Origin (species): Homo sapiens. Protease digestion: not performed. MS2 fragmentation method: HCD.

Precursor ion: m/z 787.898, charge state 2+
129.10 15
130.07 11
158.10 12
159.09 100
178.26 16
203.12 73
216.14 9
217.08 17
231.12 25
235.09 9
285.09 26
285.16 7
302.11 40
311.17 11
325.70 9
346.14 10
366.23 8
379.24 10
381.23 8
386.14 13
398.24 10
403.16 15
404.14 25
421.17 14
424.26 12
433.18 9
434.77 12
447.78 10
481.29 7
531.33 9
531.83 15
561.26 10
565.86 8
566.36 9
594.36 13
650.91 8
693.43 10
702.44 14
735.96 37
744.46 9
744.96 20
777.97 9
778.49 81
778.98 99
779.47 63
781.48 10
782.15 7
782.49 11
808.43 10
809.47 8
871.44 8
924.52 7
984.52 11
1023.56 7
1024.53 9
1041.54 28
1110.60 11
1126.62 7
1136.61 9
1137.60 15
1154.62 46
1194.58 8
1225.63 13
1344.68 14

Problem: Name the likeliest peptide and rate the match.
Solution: MVDSKPVNLGLWDT
Reliability: 99%

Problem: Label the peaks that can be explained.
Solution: 159.09 = imm(W), 203.12 = a2, 1154.62 = b11, 1041.54 = b10, 231.12 = b2, 217.08 = y2-18, 403.16 = y3-18, 1137.60 = b11-17, 421.17 = y3, 1344.68 = y12, 594.36 = int PVNLGL, 424.26 = int PVNL, 311.17 = int PVN, 984.52 = b9, 398.24 = int NLGL, 346.14 = b3, 561.26 = b5, 235.09 = y2, 1024.53 = b10-17, 433.18 = b4, 1136.61 = b11-18, 871.44 = b8, 285.16 = int NLG

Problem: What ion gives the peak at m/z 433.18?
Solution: You are looking at b4 at m/z 433.18, which corresponds to the first 4 residues (MVDS), charge 1+.

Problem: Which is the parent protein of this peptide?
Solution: Ras-related C3 botulinum toxin substrate 2 (RAC2, P15153), residues 45 to 58.

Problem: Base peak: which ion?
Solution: m/z 159.09 corresponds to imm(W), i.e. the immonium ion of tryptophan.